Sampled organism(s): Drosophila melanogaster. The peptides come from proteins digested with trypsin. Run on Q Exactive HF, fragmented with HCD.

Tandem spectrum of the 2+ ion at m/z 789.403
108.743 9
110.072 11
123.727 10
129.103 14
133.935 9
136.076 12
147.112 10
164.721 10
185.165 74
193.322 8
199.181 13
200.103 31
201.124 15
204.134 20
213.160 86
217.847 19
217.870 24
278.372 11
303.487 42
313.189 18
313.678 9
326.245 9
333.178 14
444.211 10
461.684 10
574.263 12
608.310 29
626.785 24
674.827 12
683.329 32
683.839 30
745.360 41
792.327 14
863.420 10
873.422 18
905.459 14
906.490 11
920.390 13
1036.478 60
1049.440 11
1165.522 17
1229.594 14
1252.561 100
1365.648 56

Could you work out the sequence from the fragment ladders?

Precursor: m/z 789.403; charge: 2+; neutral mass: 1576.791 Da.

y ladder from the C-terminus, baseline water + proton = 19.018:
y1 147.112: +128.094 = K
y2 204.134: +57.022 = G
y3 333.178: +129.044 = E
y5 608.310: +275.132 = maybe F + Q, or K + M(+15.99); order not shown
y6 745.360: +137.050 = H
y7 873.422: +128.062 = Q
y8 1036.478: +163.056 = Y
y9 1165.522: +129.044 = E
y10 1252.561: +87.039 = S
y11 1365.648: +113.087 = L/I
Last y ion to whole peptide (MH+): 212.15 = maybe L/I + V; order not shown

b series, read from the N-terminus, beginning at a proton (1.007):
b2 213.160: +212.153 = maybe L/I + V; order not shown
b3 326.245: +113.085 = L/I

From these steps alone: [212.153 Da]LSEYQH[275.132 Da]EGK. L is written for L/I.

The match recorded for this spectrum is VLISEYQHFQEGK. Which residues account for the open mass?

VL accounts for the 212.153 gap (calc. 212.152).
FQ accounts for the 275.132 gap (calc. 275.127).
Whole peptide: calculated 1576.789 Da, measured 1576.791.

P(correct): 99%
Explained peaks:
- 110.072: immonium H
- 129.103: y1-H2O
- 136.076: immonium Y
- 147.112: y1
- 185.165: a2
- 201.124: int. IS
- 204.134: y2
- 213.160: b2
- 326.245: b3
- 333.178: y3
- 444.211: y4-NH3
- 574.263: y9-H2O++
- 608.310: y5
- 626.785: y10++
- 683.329: y11++
- 745.360: y6
- 873.422: y7
- 1036.478: y8
- 1165.522: y9
- 1252.561: y10
- 1365.648: y11